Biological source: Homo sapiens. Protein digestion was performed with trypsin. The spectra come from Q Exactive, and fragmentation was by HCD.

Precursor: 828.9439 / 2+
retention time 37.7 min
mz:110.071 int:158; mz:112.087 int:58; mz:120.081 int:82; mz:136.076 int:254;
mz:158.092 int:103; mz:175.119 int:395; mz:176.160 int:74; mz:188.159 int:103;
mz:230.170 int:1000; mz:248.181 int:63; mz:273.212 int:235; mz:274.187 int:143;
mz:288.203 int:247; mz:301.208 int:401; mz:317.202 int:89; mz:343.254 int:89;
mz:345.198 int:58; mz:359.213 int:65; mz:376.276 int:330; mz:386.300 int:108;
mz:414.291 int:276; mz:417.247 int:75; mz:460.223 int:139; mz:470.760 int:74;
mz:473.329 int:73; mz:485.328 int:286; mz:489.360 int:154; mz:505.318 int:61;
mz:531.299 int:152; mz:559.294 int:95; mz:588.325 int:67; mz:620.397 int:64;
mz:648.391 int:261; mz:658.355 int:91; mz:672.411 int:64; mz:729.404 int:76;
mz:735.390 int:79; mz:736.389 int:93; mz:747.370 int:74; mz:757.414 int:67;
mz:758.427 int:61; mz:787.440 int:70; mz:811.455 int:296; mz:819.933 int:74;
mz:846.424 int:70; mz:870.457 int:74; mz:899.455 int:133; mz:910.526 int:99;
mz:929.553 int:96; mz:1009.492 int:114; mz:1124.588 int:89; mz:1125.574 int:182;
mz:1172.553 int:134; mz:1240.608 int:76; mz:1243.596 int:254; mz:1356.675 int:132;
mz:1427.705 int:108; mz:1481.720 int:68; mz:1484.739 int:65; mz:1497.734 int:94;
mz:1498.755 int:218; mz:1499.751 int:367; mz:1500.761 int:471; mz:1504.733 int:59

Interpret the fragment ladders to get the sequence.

The neutral mass calculated from the precursor m/z 828.9439 and charge 2+ is 1655.873 Da.

Stepping through the y ions from the C-terminus, beginning from water plus a proton (19.018):
y1 175.119: +156.101 = R
y2 288.203: +113.084 = L/I
y3 417.247: +129.044 = E
y(n) 747.370: +330.123 = a stretch that the mass alone does not identify
y(n) 846.424: +99.054 = V
y(n) 1009.492: +163.068 = Y
y(n) 1172.553: +163.061 = Y
y(n) 1243.596: +71.043 = A
y(n) 1356.675: +113.079 = L/I
Intact peptide (MH+) less the final y ion: 300.21 = A with the terminal +229.16

b ions, from the N-terminus, starting at a proton (1.007):
b1 301.208: +300.201 = A with the terminal +229.16
b2 414.291: +113.083 = L/I
b3 485.328: +71.037 = A
b4 648.391: +163.063 = Y
b5 811.455: +163.064 = Y
b6 910.526: +99.071 = V

That gives [+229.1629]-ALAYYV<330.123>ELR; these steps do not settle the rest. Read L as L or I.

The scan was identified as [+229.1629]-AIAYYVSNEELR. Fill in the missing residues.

- SNE: calculated 330.118, observed 330.123
The peptide's calculated mass is 1655.872 Da.

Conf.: 99%
Explained peaks: 112.09 -> immonium R-NH3; 136.08 -> immonium Y; 158.09 -> y1-NH3; 175.12 -> y1; 230.17 -> intact tag; 273.21 -> a1; 288.20 -> y2; 301.21 -> b1; 386.30 -> a2; 414.29 -> b2; 417.25 -> y3; 485.33 -> b3; 620.40 -> a4; 648.39 -> b4; 747.37 -> y6; 811.46 -> b5; 819.93 -> precursor-H2O++; 846.42 -> y7; 910.53 -> b6; 1009.49 -> y8; 1172.55 -> y9; 1243.60 -> y10; 1356.68 -> y11